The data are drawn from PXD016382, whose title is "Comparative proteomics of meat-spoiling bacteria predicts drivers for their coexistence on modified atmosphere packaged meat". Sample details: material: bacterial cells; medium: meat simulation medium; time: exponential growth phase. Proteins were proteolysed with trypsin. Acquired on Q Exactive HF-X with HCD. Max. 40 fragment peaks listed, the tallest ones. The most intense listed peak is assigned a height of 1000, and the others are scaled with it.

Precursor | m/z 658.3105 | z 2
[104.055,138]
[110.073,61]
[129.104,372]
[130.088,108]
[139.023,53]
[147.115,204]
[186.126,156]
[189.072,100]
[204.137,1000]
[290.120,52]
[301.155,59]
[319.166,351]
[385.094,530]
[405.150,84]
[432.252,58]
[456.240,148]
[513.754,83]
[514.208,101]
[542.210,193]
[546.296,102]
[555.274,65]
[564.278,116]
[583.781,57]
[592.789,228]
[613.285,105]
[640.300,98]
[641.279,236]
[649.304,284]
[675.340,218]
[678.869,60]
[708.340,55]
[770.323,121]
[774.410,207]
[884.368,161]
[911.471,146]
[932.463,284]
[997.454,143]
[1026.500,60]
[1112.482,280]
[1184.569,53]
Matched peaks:
147.12 → y1 +K
204.14 → y2 +G
319.17 → y3 +D
432.25 → y4 +I
546.30 → y5 +N
675.34 → y6 +E
774.41 → y7 +V
911.47 → y8 +H
456.24 → y8^2+
1026.50 → y9 +D
513.75 → y9^2+
564.28 → y10^2+ +T
1184.57 → y11 +G
592.79 → y11^2+
189.07 → b2 +MG
290.12 → b3 +T
405.15 → b4 +D
542.21 → b5 +H
641.28 → b6 +V
770.32 → b7 +E
884.37 → b8 +N
997.45 → b9 +I
1112.48 → b10 +D
129.10 → y1-H2O
130.09 → y1-NH3
186.13 → y2-H2O
301.16 → y3-H2O
555.27 → y10-H2O^2+
583.78 → y11-H2O^2+
613.29 → a6
649.30 → prec-H2O^2+
104.06 → immonium M
110.07 → immonium H
Peptide candidates:
* MGTDHVENIDGK 99%
Modifications: none
Chemical formula: C53H86N16O21S
Monoisotopic mass: 1314.5874 Da
Precursor mass error: +14.5 ppm
Explained intensity: 83%
Protein: Chaperone protein DnaK (dnaK, A0A1D2KP24)
Taxon: Brochothrix thermosphacta
Observed mass: 1314.606 Da
Termini: one end was not made by the enzyme
Stretches of unproven order: none